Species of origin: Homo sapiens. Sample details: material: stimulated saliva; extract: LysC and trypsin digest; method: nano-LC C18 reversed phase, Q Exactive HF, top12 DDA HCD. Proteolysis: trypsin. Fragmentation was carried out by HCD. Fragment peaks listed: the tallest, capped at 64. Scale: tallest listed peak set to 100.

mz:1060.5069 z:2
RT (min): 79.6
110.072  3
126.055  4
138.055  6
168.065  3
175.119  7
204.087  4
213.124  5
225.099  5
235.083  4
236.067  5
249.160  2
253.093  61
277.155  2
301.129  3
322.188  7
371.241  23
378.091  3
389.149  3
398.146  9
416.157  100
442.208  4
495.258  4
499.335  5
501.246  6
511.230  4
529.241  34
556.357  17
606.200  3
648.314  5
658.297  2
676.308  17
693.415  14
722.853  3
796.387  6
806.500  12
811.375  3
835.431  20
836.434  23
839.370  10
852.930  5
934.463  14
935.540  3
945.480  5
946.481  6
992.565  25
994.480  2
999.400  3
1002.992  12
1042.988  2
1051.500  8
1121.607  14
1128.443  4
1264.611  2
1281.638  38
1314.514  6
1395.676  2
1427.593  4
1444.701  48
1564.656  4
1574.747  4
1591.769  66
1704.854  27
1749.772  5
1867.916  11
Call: DHYIFYC[Carbamidomethyl]EGELHGKPVR
Estimated probability: 99%
Formula: C96H138N26O27S
Precursor error: +2.2 ppm
Cleavages seen: 15 of 16
Protein: Lipocalin-1 (LCN1, P31025)
Protein positions: 113-129
Marked peaks: 175.119 y1 | 371.241 y3 | 499.335 y4 | 556.357 y5 | 693.415 y6 | 806.500 y7 | 935.540 y8 | 992.565 y9 | 1121.607 y10 | 1281.638 y11 | 1444.701 y12 | 722.853 y12²⁺ | 1591.769 y13 | 796.387 y13²⁺ | 1704.854 y14 | 852.930 y14²⁺ | 1867.916 y15 | 934.463 y15²⁺ | 1002.992 y16²⁺ | 253.093 b2 | 416.157 b3 | 529.241 b4 | 676.308 b5 | 839.370 b6 | 999.400 b7 | 1128.443 b8 | 1314.514 b10 | 1427.593 b11 | 1564.656 b12 | 1749.772 b14 | 1264.611 y11-NH3 | 1574.747 y13-NH3 | 994.480 y16-NH3²⁺ | 235.083 b2-H2O | 398.146 b3-H2O | 511.230 b4-H2O | 658.297 b5-H2O | 225.099 a2 | 501.246 a4 | 648.314 a5 | 811.375 a6 | 1051.500 precursor-H2O²⁺ | 249.160 internal YI-CO | 277.155 internal YI | 301.129 internal HY | 110.072 immonium H